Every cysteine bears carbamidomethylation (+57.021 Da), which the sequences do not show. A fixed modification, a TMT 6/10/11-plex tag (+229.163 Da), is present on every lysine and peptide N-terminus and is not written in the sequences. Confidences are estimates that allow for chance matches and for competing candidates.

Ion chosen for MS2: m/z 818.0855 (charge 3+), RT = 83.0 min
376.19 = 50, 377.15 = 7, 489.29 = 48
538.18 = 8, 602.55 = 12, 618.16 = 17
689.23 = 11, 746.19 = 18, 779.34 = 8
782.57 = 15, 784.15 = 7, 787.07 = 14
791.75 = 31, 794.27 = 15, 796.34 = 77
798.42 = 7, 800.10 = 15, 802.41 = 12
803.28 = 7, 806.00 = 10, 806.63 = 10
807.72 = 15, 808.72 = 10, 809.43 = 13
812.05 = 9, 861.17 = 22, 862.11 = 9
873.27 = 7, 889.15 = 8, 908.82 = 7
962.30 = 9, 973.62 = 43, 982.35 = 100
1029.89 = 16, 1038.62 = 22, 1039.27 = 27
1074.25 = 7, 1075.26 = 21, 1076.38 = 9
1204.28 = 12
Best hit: SW(+15.99)DTNLIECNLDQELK [70%]
Peak identities:
ion	m/z
y1	376.19
y1 13C	377.15
y2	489.29
b7(2+)	538.18
b8(2+)	602.55
y3	618.16
y9(2+)	689.23
y4	746.19
b11-H2O(2+)	787.07
b11(2+)	796.34
y11(2+)	802.41
p-H2O(3+)	812.05
y5	861.17
y5 13C	862.11
b13-H2O(2+)	908.82
b6	962.30
b14(2+)	982.35
b15-H2O(2+)	1029.89
b15(2+)	1039.27
b7	1075.26
b7 13C	1076.38
b8	1204.28

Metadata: Sample source (organism): Mus musculus. The digest was prepared with trypsin. Acquired with CID fragmentation. Fragment masses are of low resolution, good to about 0.5 m/z.